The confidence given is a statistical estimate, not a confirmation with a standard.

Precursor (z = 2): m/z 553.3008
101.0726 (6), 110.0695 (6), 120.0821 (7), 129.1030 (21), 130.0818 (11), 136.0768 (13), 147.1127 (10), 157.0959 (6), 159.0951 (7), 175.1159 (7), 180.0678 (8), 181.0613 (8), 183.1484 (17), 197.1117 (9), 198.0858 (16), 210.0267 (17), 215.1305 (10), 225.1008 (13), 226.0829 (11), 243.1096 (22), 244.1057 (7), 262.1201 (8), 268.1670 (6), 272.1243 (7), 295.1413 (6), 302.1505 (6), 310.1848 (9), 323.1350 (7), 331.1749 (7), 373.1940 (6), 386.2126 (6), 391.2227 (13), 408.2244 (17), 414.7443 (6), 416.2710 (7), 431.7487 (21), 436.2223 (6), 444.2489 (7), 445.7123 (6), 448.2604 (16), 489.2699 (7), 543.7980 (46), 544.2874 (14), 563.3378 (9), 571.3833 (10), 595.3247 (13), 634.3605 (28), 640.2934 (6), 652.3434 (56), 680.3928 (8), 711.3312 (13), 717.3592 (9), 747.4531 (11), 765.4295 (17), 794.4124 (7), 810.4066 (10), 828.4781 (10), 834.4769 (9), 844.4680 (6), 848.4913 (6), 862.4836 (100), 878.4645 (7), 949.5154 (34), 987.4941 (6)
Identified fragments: 147.1127 is y1; 448.2604 is y4; 595.3247 is y5; 652.3434 is y6; 765.4295 is y7; 862.4836 is y8; 431.7487 is y8^2+; 243.1096 is b2; 129.1030 is y1-H2O; 225.1008 is b2-H2O; 226.0829 is b2-NH3; 323.1350 is b3-NH3; 436.2223 is b4-NH3; 101.0726 is a1; 543.7980 is precursor-H2O^2+; 544.2874 is precursor-NH3^2+; 262.1201 is internal-GFG; 268.1670 is internal-PIG; 302.1505 is internal-FGP; 120.0821 is imm. F
ID: QNPIGFGPFK as its M+1 isotope
ID confidence: 90%
Alternative assignments: GVDSLAFLQR [5%]
Another sequence also explains some of the peaks.
Formula: C53H77N13O13; Calculated monoisotopic mass: 1103.5764 Da; Share of listed intensity explained: 48%; Residues the ladder does not order: Q1-N2, G7-F9

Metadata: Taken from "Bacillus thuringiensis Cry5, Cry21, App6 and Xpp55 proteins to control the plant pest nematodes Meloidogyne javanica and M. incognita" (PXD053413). The sample is from Bacillus thuringiensis. Enzyme: trypsin. Measurements were performed with TripleTOF 6600 as the instrument.